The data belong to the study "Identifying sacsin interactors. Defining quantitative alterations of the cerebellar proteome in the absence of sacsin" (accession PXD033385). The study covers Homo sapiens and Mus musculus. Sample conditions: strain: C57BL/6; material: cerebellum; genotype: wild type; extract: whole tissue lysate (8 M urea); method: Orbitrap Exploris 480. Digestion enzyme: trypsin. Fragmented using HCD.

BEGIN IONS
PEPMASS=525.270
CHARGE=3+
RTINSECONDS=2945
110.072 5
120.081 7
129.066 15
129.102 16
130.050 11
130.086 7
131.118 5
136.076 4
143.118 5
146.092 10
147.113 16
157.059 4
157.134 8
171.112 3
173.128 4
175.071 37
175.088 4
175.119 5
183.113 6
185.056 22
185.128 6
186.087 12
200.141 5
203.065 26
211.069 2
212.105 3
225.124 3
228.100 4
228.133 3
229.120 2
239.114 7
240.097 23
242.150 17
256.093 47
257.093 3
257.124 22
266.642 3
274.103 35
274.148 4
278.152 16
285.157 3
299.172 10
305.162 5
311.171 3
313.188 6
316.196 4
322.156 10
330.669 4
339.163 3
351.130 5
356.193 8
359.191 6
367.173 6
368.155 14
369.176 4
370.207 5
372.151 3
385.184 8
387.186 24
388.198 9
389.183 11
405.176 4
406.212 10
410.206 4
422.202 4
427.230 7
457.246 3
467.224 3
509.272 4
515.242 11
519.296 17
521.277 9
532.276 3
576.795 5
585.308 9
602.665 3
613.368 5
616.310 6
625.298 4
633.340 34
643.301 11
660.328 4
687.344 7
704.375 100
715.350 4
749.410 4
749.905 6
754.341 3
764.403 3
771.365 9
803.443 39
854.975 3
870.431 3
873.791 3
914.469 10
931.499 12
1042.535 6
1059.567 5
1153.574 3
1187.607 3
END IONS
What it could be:
1. DSAIQQQVANLQMK | 99%
Chemical formula: C65H112N20O23S
Calculated mass: 1572.7930 Da
Cleavages seen: 12 of 13
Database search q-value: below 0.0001
Order taken from the database: D1-S2
Annotation:
129.102 → y1-H2O
130.086 → y1-NH3
143.118 → int(VA-CO)
147.113 → y1
157.134 → int(AI-CO)
171.112 → int(VA)
175.071 → a2
185.056 → b2-H2O
185.128 → int(AI)
186.087 → int(AN)
200.141 → int(QV-CO)
203.065 → b2
228.133 → int(QV)
242.150 → int(IQ)
256.093 → b3-H2O
257.124 → int(QQ)
274.103 → b3
278.152 → y2
285.157 → int(VAN)
299.172 → int(QVA)
313.188 → int(AIQ)
356.193 → int(QQV)
359.191 → a4
369.176 → b4-H2O
370.207 → int(IQQ)
385.184 → int(QQQ)
387.186 → b4
388.198 → y3-H2O
389.183 → y3-NH3
406.212 → y3
427.230 → int(QQVA)
515.242 → b5
519.296 → y4
616.310 → y5-NH3
625.298 → b6-H2O
633.340 → y5
643.301 → b6
687.344 → y6-NH3
704.375 → y6
754.341 → b7-NH3
771.365 → b7
803.443 → y7
870.431 → b8
914.469 → y8-NH3
931.499 → y8
1042.535 → y9-NH3
1059.567 → y9
1187.607 → y10